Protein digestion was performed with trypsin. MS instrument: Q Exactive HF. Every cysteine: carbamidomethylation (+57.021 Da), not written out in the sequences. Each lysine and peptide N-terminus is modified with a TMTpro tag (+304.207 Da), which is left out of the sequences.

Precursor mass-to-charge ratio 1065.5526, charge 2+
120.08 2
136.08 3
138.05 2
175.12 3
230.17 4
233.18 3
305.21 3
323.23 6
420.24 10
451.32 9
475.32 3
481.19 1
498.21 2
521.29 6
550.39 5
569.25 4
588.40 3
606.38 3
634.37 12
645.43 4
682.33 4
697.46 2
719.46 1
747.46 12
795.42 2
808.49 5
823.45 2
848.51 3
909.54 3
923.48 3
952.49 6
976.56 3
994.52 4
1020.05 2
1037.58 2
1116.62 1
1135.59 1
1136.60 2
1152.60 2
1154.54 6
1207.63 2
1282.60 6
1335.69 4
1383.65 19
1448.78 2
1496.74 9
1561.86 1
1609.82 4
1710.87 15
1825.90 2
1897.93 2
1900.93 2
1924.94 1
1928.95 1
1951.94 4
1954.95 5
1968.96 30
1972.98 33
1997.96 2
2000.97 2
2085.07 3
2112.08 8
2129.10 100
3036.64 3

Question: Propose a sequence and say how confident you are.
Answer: DTLITQCAQILACYR
Certainty: 0.99

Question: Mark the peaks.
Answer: 1383.65: y11, 1710.87: y14, 634.37: b3, 747.46: b4, 420.24: b1, 1496.74: y12, 1282.60: y10, 1154.54: y9, 521.29: b2, 682.33: y5, 1609.82: y13, 1335.69: b9, 569.25: y4, 994.52: y8, 848.51: b5, 305.21: tag ion, 175.12: y1, 976.56: b6, 606.38: a3, 923.48: y7, 136.08: Y immonium, 795.42: y6, 1207.63: b8, 1448.78: b10, 498.21: y3, 1136.60: b7, 719.46: a4, 1561.86: b11, 481.19: y3-NH3

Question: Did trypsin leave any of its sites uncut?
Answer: Count: 0.

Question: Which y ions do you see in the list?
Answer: y1, y3, y4, y5, y6, y7, y8, y9, y10, y11, y12, y13 and y14.